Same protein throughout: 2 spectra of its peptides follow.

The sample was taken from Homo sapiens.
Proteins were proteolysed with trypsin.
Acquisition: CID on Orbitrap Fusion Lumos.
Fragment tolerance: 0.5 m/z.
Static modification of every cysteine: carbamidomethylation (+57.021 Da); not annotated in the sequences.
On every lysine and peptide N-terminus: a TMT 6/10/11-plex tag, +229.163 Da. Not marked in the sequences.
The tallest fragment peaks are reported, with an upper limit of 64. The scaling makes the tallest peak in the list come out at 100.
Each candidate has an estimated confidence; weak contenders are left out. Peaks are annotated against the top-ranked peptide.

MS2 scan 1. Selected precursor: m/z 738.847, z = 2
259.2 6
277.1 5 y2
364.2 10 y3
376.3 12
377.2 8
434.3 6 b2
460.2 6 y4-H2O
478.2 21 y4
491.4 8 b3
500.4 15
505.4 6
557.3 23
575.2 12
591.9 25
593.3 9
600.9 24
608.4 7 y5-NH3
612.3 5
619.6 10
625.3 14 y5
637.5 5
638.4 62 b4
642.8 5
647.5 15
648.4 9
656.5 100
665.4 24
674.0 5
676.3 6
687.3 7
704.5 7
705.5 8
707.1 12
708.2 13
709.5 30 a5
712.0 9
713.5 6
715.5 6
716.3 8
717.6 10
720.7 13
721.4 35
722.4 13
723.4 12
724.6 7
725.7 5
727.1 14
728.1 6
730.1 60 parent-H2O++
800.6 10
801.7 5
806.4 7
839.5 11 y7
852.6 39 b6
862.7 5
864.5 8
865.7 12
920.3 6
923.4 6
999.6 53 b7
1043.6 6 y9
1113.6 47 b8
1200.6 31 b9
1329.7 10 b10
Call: GFGFVDFNSEE, near certain

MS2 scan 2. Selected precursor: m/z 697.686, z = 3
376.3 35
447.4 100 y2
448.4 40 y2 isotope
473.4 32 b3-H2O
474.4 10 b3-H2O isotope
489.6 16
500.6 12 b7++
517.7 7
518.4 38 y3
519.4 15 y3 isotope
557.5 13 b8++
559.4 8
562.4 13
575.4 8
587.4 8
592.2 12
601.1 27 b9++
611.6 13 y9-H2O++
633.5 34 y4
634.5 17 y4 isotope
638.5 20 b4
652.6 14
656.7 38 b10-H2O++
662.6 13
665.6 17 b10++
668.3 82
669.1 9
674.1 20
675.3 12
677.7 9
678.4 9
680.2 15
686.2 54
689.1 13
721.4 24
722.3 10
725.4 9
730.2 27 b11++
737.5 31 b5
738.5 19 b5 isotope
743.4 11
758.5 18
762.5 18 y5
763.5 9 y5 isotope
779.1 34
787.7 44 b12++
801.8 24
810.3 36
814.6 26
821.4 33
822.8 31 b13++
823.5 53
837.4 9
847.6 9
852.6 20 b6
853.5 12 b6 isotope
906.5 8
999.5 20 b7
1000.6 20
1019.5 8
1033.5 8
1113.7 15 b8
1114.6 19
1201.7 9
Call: GFGFVDFNSEEDAKA, near certain

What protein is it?
Nucleolin (NCL, P19338).

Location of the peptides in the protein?
GFGFVDFNSEE (611-621), GFGFVDFNSEEDAKA (611-625).

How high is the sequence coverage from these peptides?
15 of 710 residues (2%).